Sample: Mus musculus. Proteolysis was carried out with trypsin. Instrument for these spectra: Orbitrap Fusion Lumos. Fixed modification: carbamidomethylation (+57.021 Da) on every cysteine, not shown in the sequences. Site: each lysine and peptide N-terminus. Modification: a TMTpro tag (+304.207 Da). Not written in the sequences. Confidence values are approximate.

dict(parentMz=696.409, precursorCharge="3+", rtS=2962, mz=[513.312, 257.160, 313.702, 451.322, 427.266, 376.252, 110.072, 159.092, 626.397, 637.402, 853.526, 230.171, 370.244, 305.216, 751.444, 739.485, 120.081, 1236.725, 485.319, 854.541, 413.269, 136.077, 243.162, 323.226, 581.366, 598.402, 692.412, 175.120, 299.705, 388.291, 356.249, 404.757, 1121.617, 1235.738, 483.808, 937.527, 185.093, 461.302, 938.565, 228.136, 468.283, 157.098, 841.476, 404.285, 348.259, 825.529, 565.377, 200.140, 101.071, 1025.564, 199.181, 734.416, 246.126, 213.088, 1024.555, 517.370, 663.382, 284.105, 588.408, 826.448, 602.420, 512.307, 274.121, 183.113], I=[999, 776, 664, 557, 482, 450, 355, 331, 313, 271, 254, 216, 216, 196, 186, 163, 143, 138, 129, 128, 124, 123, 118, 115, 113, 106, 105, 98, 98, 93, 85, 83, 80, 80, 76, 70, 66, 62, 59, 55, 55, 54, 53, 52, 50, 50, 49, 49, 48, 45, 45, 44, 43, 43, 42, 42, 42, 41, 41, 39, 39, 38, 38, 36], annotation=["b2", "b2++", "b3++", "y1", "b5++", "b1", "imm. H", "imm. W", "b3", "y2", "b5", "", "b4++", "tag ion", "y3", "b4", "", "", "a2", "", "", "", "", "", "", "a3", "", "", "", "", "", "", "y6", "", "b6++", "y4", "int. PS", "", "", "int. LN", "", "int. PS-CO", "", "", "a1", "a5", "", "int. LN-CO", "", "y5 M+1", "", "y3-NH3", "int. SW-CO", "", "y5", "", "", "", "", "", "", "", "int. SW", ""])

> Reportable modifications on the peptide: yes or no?
No, none.

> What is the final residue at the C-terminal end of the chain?
It is lysine (K).

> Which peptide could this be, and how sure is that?
AHLLNIPSWNWK [confident]

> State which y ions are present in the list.
y1, y2, y3, y4, y5 and y6.

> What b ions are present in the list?
b1, b2, b3, b4, b5 and b6.

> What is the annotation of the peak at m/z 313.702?
Identity of m/z 313.702: b3++ - the first 3 residues (AHL), charge 2+.